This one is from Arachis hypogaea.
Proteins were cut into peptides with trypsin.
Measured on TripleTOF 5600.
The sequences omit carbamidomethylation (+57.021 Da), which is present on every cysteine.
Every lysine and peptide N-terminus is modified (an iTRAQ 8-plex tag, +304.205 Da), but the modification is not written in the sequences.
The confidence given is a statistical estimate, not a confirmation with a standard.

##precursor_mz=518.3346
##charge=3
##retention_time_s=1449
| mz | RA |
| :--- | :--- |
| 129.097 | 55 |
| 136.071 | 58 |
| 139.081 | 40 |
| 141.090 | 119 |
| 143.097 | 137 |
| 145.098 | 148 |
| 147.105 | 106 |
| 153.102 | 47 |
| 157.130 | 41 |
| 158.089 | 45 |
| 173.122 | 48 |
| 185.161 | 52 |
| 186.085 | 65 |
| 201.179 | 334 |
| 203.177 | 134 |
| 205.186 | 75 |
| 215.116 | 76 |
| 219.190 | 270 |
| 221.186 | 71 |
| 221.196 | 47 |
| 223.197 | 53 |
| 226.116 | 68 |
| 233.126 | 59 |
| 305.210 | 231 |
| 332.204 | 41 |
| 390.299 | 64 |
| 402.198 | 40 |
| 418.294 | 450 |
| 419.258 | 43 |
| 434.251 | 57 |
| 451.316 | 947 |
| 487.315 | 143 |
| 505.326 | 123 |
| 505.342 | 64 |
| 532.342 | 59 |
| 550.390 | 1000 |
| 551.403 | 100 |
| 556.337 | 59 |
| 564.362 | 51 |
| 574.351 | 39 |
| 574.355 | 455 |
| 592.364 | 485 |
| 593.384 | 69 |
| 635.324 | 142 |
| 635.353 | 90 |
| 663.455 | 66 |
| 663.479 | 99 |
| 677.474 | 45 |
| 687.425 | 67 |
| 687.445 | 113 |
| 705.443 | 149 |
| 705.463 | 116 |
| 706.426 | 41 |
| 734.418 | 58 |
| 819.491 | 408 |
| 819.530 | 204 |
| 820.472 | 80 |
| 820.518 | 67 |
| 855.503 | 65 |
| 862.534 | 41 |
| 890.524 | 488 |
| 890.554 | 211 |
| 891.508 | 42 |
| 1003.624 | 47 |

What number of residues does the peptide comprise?
9 residues in total.

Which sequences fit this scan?
ISSINAIVK - 0.98

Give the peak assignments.
390.299,a1
402.198,SSIN internal
418.294,b1
451.316,y1
487.315,b2-H2O
505.326,b2
550.390,y2
564.362,a3
574.351,b3-H2O
592.364,b3
663.479,y3
687.425,b4-H2O
705.443,b4
819.491,b5
862.534,a6
890.524,b6
1003.624,b7

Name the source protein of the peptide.
Chaperonin CPN60-2 (Ahy_B09g098392, A0A444XRR7), residues 258 to 266; the same sequence is also encoded elsewhere (other genes: 4).

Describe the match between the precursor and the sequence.
Calculated m/z 518.3343 implies an error of +0.7 ppm.

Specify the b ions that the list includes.
b1, b2, b3, b4, b5, b6 and b7.